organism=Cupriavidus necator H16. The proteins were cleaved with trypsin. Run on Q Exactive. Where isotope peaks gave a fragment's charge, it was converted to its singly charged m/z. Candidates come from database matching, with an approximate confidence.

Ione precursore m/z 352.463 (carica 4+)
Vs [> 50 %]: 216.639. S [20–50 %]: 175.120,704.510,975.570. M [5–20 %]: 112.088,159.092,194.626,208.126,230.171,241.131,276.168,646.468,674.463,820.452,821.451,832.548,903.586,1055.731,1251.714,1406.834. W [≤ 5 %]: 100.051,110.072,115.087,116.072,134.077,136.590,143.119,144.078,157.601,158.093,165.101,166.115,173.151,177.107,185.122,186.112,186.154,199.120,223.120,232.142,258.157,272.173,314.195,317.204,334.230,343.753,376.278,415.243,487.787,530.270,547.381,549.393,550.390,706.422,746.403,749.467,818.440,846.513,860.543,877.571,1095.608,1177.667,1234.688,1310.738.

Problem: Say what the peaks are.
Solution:
Imm-R-NH3: 112.088
y2-NH3^2: 157.601
y1-NH3: 158.093
Imm-W: 159.092
y2^2: 166.115
y1: 175.120
y3-NH3^2: 208.126
y3^2: 216.639
whole tag: 230.171
internal-TR: 258.157
y2-NH3: 314.195
b1: 317.204
y3-NH3: 415.243
y4-NH3: 530.270
a2: 646.468
b2: 674.463
a3: 832.548
b3: 860.543
b4: 975.570
prec: 1406.834

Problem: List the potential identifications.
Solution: (+229.16)-SK(+229.16)WDTRR
Probability: 0.99

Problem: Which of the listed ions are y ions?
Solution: y1, y2 and y3.

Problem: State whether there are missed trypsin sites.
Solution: missed=2; after K2 and R6.

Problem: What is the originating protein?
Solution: Beta protein (H16_A0011, Q0KFQ8), residues 113 to 119.

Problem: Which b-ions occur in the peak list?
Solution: b1, b2, b3 and b4.